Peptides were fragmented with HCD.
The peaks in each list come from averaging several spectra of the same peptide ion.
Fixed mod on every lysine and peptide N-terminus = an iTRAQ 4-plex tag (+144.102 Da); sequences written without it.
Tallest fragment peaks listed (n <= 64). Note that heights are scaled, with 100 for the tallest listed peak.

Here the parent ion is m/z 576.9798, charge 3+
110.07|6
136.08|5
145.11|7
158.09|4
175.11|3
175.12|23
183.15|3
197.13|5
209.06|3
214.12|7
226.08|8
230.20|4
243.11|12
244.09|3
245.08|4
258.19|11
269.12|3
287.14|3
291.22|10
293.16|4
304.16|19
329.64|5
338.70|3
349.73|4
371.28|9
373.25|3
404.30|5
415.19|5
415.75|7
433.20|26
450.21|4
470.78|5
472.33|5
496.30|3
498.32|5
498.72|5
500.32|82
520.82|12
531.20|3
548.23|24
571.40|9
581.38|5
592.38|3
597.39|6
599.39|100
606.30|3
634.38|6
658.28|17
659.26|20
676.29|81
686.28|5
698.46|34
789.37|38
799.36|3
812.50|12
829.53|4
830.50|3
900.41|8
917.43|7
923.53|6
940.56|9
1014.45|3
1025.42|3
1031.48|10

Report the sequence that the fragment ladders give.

The precursor ion at m/z 576.9798 carries charge 3+, so its neutral mass is 1727.918 Da.

Stepping through the y ions from the C-terminus, beginning from water plus a proton (19.018):
y1 175.12: +156.10 = R
y2 304.16: +129.04 = E
y3 433.20: +129.04 = E
y4 548.23: +115.03 = D
y5 676.29: +128.06 = Q
y6 789.37: +113.08 = L/I
y7 917.43: +128.06 = Q
y8 1031.48: +114.05 = N
Last y ion to MH+: 697.44 = an unresolved gap

b-ion ladder, read starting at the N-terminus, from a single proton (1.007):
b1 258.19: +257.18 = L/I with the terminal +144.10
b2 371.28: +113.09 = L/I
b3 500.32: +129.04 = E
b4 599.39: +99.07 = V
b5 698.46: +99.07 = V
b6 812.50: +114.04 = N
b7 940.56: +128.06 = Q

Spectrum assigned to ILEVVNQIQDEER (calc. 1727.918 Da). The steps do not tell L from I, so the letters chosen there are not shown by the ladders.

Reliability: 99%
Explained peaks: 145.11 (tag ion); 158.09 (y1-NH3); 175.12 (y1); 214.12 (int VN); 230.20 (a1); 243.11 (int NQ); 244.09 (int QD); 245.08 (int DE); 258.19 (b1); 287.14 (y2-NH3); 304.16 (y2); 329.64 (y5-H2O++); 371.28 (b2); 415.19 (y3-H2O); 433.20 (y3); 450.21 (y7-H2O++); 472.33 (a3); 500.32 (b3); 531.20 (y4-NH3); 548.23 (y4); 571.40 (a4); 581.38 (b4-H2O); 599.39 (b4); 606.30 (y10-H2O++); 658.28 (y5-H2O); 659.26 (y5-NH3); 676.29 (y5); 698.46 (b5); 789.37 (y6); 812.50 (b6); 900.41 (y7-NH3); 917.43 (y7); 923.53 (b7-NH3); 940.56 (b7); 1014.45 (y8-NH3); 1031.48 (y8)